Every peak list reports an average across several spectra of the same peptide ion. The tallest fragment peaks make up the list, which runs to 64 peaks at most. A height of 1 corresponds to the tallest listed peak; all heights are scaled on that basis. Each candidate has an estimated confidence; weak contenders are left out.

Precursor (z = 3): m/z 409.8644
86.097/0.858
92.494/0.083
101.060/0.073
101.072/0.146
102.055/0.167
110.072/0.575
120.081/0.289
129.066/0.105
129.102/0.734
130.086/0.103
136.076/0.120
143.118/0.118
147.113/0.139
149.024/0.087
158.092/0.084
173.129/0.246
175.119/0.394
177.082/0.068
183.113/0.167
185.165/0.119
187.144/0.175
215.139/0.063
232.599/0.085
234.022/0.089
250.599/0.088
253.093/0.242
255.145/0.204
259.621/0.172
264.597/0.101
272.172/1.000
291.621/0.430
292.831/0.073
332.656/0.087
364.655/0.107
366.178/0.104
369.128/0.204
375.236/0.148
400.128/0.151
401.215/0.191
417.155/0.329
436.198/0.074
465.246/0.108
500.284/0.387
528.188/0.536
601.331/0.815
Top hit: HDM[Oxidation]QVTVEPR [firm]
Formula: C50H82N16O18S | Calculated mass: 1226.5714 Da | Cleavages seen: 8 of 9 | Protein match: Transcriptional regulatory protein RstA (rstA, P52108) | Location: 24-33 | Protein's organism: Escherichia coli | Stretches of unproven order: H1-D2
Annotated peaks:
- y1 +R, 175.119
- y2 +P, 272.172
- y3 +E, 401.215
- y4 +V, 500.284
- y5 +T, 601.331
- b2 +HD, 253.093
- b3 +M[Oxidation], 400.128
- b4 +Q, 528.188
- b4²⁺, 264.597
- b6²⁺ +VT, 364.655
- y1-NH3, 158.092
- y2-NH3, 255.145
- imm. Q, 101.072
- imm. E, 102.055
- imm. H, 110.072

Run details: The sample material stems from Escherichia coli. MS2 fragmentation method: HCD.